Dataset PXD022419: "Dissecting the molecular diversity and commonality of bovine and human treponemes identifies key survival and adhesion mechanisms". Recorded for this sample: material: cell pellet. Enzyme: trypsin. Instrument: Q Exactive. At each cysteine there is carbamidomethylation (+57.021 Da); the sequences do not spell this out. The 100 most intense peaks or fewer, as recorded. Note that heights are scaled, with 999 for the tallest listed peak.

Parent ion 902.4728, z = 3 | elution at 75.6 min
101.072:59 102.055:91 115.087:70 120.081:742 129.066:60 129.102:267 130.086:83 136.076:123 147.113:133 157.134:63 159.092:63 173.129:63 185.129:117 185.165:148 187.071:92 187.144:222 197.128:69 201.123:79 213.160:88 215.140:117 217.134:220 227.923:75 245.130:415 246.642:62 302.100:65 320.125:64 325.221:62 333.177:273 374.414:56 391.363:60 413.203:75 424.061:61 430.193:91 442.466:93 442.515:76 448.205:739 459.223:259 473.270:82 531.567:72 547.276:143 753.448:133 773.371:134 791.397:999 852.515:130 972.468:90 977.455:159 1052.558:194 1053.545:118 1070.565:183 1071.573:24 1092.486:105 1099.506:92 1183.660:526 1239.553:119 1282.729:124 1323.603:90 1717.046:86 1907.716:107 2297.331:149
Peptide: ITSEPVKDLSLVLAFDGEPFVN(+0.98)GEK, 99%
Mods: deamidation on N22
Molecular formula: C123H193N27O41
Share of listed intensity explained: 76%
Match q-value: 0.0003
Neutral mass: 2704.397 Da
Marked peaks:
791.397 → y7+
120.081 → imm F
448.205 → y4+
1183.660 → b11+
245.130 → int. PF
333.177 → y3+
129.102 → y1-H2O+
459.223 → int. PFVN(+0.98)
187.144 → a2+
217.134 → int. PF-CO
1052.558 → b10-H2O+
977.455 → y9+
185.165 → int. LV-CO
547.276 → y5+
147.113 → y1+
1282.729 → b12+
1239.553 → y11+
1053.545 → b10-NH3+
185.129 → int. LA
215.140 → b2+
1092.486 → y10+
187.071 → int. GE
430.193 → y4-H2O+
102.055 → imm E
213.160 → int. LV
130.086 → y1-NH3+
201.123 → int. LS
413.203 → b4-H2O+
197.128 → b2-H2O+
302.100 → int. DGE
320.125 → int. FDG
157.134 → int. LA-CO
173.129 → int. LS-CO
325.221 → int. PVK